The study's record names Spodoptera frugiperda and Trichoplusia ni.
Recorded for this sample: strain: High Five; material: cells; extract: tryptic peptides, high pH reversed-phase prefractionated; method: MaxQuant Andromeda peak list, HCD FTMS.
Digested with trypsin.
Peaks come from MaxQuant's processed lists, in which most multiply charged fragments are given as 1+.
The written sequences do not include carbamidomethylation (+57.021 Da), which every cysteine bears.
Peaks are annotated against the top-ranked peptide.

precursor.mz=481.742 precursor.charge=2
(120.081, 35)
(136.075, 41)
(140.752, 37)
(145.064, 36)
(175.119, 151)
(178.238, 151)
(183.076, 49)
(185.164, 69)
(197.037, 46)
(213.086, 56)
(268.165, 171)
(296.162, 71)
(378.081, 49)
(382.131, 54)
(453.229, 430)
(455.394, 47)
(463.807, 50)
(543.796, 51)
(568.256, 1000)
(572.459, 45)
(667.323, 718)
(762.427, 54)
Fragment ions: {"immonium F": 120.08, "y1": 175.12, "b2": 183.08, "a3": 268.17, "b3": 296.16, "y3": 453.23, "y4": 568.26, "y5": 667.32}
Interpretation: (pyro)-QAIVDFMR
Estimated confidence: high, 99%
Modified residues: cyclisation to pyroglutamate on the N-terminus; Calculated mass: 961.4691 Da; Matched intensity: 77%; Bond coverage: 5 of 7; Source protein: Protein disulfide-isomerase A5 (LOC113493919, A0A7E5VHF2); Observed mass: 961.469 Da; Residues the ladder does not order: Q1-A2, F6-M7